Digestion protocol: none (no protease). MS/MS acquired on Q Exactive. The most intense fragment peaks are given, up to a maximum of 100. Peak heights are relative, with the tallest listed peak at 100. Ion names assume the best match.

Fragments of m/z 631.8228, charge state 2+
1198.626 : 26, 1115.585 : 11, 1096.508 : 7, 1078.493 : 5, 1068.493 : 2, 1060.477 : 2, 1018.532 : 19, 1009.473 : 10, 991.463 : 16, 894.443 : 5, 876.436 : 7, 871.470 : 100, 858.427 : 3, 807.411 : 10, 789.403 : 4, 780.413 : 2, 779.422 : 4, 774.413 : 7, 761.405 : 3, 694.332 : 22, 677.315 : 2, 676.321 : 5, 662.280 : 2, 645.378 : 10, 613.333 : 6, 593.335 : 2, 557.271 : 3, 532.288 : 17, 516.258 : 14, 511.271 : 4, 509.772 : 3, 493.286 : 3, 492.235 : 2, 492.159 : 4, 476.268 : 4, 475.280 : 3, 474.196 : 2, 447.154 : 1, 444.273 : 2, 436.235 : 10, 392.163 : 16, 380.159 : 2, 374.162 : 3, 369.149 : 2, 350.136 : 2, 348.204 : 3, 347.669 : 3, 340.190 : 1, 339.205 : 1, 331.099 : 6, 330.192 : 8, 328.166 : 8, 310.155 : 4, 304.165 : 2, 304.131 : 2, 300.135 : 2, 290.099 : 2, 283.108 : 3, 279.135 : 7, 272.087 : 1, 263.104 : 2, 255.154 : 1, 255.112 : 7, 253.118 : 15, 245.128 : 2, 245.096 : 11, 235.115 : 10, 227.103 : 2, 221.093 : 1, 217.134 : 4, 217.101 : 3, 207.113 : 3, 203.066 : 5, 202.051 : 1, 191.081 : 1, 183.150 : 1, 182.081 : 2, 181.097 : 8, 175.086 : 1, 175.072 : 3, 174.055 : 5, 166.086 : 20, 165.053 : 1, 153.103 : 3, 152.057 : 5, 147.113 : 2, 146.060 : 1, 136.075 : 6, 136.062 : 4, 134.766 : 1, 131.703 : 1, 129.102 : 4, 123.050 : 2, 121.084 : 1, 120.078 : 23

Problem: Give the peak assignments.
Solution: {"871.470": "y7", "120.078": "imm(F)", "1018.532": "y8", "532.288": "y4", "392.163": "b3", "1115.585": "y9", "245.096": "b2", "436.235": "y7++", "645.378": "y5", "181.097": "b2-CH4SO", "328.166": "b3-CH4SO", "279.135": "y2", "774.413": "y6", "136.075": "imm(Y)", "217.134": "internal-PF-CO", "217.101": "a2", "509.772": "y8++", "245.128": "internal-PF", "227.103": "internal-PE", "182.081": "y1"}

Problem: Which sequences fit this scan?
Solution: M[Oxidation]PFPELPRPY
Reliability: almost certain

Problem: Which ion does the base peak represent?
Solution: The ion y7 gives the peak at m/z 871.470; it corresponds to the last 7 residues (PELPRPY), charge 1+.

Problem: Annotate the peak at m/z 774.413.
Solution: For m/z 774.413, the assignment is y6: the last 6 residues (ELPRPY), charge 1+.